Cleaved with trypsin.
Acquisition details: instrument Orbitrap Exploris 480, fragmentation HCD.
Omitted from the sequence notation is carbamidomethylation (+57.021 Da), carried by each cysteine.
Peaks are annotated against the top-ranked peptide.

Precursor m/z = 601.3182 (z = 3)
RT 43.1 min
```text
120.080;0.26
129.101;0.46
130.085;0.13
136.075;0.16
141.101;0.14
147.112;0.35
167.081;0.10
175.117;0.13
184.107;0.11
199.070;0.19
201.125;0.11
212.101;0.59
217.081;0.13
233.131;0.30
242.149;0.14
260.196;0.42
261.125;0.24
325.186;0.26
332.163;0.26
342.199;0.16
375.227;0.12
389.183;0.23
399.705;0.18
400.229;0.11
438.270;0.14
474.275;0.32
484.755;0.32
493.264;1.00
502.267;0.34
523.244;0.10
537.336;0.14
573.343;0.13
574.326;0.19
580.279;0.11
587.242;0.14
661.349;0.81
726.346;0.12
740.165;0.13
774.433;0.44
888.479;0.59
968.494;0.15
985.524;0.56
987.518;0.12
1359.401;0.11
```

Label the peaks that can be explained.
147.112 → y(1)
260.196 → y(2)
661.349 → y(6)
774.433 → y(7)
888.479 → y(8)
985.524 → y(9)
493.264 → y(9)(2+)
261.125 → b(2)
332.163 → b(3)
389.183 → b(4)
502.267 → b(5)
129.101 → y(1)-18
130.085 → y(1)-17
968.494 → y(9)-17
484.755 → y(9)-17(2+)
325.186 → b(4)-64
438.270 → b(5)-64
537.336 → b(6)-64
233.131 → a(2)
474.275 → a(5)
184.107 → int. PN-28
199.070 → int. SE-18
201.125 → int. LS
212.101 → int. PN
217.081 → int. SE
242.149 → int. LAG

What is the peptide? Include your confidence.
M(ox)LAGIVSEPNLSNAEIK [0.99]

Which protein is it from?
Protein CLASP-2 (cls-2, P32744), residues 485 to 501.

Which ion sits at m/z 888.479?
m/z 888.479: y(8), the last 8 residues (NLSNAEIK), charge 1+.